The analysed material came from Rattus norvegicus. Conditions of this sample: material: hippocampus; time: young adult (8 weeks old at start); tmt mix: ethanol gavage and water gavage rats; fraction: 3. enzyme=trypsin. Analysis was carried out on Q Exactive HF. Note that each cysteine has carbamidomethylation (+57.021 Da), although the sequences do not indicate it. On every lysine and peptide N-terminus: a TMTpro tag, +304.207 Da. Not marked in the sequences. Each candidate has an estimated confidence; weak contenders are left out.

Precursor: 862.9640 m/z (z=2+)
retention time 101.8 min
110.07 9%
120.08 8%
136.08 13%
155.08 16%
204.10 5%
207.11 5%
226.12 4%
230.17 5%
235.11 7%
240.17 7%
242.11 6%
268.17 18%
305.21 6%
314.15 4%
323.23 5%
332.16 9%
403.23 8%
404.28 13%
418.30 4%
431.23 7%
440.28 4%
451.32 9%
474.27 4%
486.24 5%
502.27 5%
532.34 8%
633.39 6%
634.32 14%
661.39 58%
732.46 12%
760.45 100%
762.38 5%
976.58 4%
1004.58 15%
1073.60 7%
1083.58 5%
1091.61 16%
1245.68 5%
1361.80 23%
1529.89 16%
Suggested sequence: VGAEVPFSPGLYAN
Reliability: 99%
Molecular formula: C74[13C]7H122N16[15N]2O23
Monoisotopic mass: 1723.9106 Da
Precursor mass error: +1.7 ppm
Matched intensity: 77%
Backbone bonds with an ion: 8 of 13
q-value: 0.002
From protein: Nuclear pore membrane glycoprotein 210 (Nup210, P11654)
Location: 1681-1694
Protein's organism: Rattus norvegicus
Precursor neutral mass: 1723.913 Da
Peptide ends: one end was not made by the enzyme
Fragment ions:
m/z 120.08: immonium F
m/z 136.08: immonium Y
m/z 155.08: internal PG
m/z 204.10: y2
m/z 207.11: internal FS-CO
m/z 235.11: internal FS
m/z 242.11: internal SPG
m/z 268.17: internal PGL
m/z 305.21: whole tag
m/z 314.15: internal PFS-H2O
m/z 332.16: internal PFS
m/z 404.28: b1
m/z 431.23: internal VPFS
m/z 486.24: internal PFSPG
m/z 502.27: internal PGLYA
m/z 532.34: b3
m/z 633.39: a4
m/z 634.32: y6
m/z 661.39: b4
m/z 732.46: a5
m/z 760.45: b5
m/z 976.58: a7
m/z 1004.58: b7
m/z 1073.60: b8-H2O
m/z 1091.61: b8
m/z 1245.68: b10